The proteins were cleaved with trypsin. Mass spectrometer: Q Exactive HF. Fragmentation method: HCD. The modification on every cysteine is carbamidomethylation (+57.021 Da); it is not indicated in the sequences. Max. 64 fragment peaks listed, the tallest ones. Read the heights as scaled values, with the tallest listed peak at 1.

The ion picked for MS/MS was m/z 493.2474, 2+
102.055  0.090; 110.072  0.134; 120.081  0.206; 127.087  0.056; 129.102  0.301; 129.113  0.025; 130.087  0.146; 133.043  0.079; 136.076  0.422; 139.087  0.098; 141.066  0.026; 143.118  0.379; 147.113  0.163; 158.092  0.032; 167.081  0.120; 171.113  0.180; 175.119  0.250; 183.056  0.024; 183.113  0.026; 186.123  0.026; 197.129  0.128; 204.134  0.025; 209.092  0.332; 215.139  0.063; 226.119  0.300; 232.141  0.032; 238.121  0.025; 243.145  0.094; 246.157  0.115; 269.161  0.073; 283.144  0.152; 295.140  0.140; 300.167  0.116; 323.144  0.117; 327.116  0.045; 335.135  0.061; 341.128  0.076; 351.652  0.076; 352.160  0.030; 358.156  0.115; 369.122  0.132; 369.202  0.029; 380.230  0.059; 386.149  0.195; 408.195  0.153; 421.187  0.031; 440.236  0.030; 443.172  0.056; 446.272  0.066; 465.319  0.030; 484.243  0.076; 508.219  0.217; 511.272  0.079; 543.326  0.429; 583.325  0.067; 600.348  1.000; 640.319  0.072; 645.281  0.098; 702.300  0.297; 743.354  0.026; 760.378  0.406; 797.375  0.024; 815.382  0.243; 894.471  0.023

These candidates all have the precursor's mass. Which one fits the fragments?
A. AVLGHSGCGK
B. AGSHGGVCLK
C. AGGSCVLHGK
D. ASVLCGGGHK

Choose A, AVLGHSGCGK.

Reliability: firm
Peak assignments: 147.11: y_1 | 204.13: y_2 | 421.19: y_4 | 508.22: y_5 | 645.28: y_6 | 323.14: y_6^2+ | 702.30: y_7 | 351.65: y_7^2+ | 815.38: y_8 | 408.20: y_8^2+ | 171.11: b_2 | 129.10: y_1-H2O | 130.09: y_1-NH3 | 186.12: y_2-H2O | 797.38: y_8-H2O | 143.12: a_2 | 484.24: precursor-H2O^2+ | 110.07: imm H | 133.04: imm C(cam)